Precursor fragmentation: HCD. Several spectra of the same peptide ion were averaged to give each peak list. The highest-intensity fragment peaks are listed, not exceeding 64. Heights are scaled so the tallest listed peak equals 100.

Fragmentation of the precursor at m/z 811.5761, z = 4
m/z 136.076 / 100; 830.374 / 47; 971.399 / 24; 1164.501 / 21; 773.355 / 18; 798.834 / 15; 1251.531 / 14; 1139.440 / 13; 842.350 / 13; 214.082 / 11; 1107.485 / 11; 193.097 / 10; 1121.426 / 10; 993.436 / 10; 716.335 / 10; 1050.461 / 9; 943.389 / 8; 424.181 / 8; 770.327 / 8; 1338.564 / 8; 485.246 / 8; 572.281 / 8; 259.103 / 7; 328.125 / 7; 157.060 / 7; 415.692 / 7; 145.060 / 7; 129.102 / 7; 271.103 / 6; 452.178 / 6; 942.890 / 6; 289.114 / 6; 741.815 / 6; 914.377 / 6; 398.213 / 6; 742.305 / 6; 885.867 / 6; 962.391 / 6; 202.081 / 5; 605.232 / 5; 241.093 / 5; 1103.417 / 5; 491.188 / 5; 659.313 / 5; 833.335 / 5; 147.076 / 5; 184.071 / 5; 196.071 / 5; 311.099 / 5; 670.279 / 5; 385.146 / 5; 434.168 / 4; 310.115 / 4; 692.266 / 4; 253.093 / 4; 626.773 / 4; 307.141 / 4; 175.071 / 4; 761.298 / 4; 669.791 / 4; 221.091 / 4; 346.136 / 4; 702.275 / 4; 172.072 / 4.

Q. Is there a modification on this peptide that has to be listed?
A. None.

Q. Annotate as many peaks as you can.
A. y4 398.213, y5 485.246, y6 572.281, y7 659.313, y8 716.335, y9 773.355, y10 830.374, y10++ 415.692, y11 993.436, y12 1050.461, y13 1107.485, y14 1164.501, y15 1251.531, y16 1338.564, y16++ 669.791, y18++ 741.815, y19++ 770.327, y20++ 798.834, y21++ 842.350, y22++ 885.867, y23++ 914.377, y24++ 942.890, y25++ 971.399, b2 175.071, b4 289.114, b5 452.178, b16 1139.440, y1-H2O 129.102, y21-H2O++ 833.335, y25-H2O++ 962.391, b2-H2O 157.060, b3-H2O 214.082, b4-H2O 271.103, b5-H2O 434.168, b6-H2O 491.188, b8-H2O 605.232, b9-H2O 692.266, b16-H2O 1121.426, a2 147.076, a5 424.181, internal SG 145.060, internal GGG 172.072, internal SGG-H2O 184.071, internal GY-CO 193.097, internal SGG 202.081, internal GY 221.091, internal GGGS 259.103, imm Y 136.076, y18++ 13C 742.305, y24++ 13C 943.389

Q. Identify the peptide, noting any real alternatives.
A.
1. SSGGYGGGSSGGGGGGYGGGSSGGGSSSGGGYGGGSSSGGHK, 99%

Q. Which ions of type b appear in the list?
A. b2, b4, b5 and b16.

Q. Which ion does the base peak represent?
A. Assignment for m/z 136.076: imm Y, i.e. the immonium ion of tyrosine.